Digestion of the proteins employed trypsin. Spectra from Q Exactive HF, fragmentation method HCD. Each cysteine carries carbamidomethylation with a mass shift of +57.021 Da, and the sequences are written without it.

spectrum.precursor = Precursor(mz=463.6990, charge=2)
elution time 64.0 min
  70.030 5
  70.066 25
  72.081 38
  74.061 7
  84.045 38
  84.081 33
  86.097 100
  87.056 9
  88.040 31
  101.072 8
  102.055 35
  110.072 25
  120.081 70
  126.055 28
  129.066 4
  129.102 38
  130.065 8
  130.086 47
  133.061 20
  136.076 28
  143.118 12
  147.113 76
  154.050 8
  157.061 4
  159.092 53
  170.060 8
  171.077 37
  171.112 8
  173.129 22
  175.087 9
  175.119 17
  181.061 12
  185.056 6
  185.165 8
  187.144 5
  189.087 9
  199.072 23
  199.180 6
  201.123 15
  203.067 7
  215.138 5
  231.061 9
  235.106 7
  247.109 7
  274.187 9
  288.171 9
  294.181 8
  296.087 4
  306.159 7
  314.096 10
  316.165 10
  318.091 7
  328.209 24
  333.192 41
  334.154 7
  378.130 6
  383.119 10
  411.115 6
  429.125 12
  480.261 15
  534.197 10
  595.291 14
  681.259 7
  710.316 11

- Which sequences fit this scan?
  ESDDFWK, 0.99

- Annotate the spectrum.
  E-H2O immonium at 84.05, K-NH3 immonium at 84.08, D immonium at 88.04, a(1) at 102.06, F immonium at 120.08, y(1)-H2O at 129.10, y(1)-NH3 at 130.09, y(1) at 147.11, W immonium at 159.09, a(2) at 189.09, b(2)-H2O at 199.07, b(3)-H2O at 314.10, y(2)-NH3 at 316.17, int SDD at 318.09, y(2) at 333.19, int DDF at 378.13, b(4)-H2O at 429.13, y(3) at 480.26, y(4) at 595.29, y(5) at 710.32

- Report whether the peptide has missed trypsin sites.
  Zero missed sites.

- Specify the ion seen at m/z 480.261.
  m/z 480.261 is due to y(3), that is, the last 3 residues (FWK), charge 1+.

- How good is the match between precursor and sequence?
  The m/z should be 463.6982 in theory, so the error is +1.8 ppm.

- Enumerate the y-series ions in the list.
  y1, y2, y3, y4 and y5.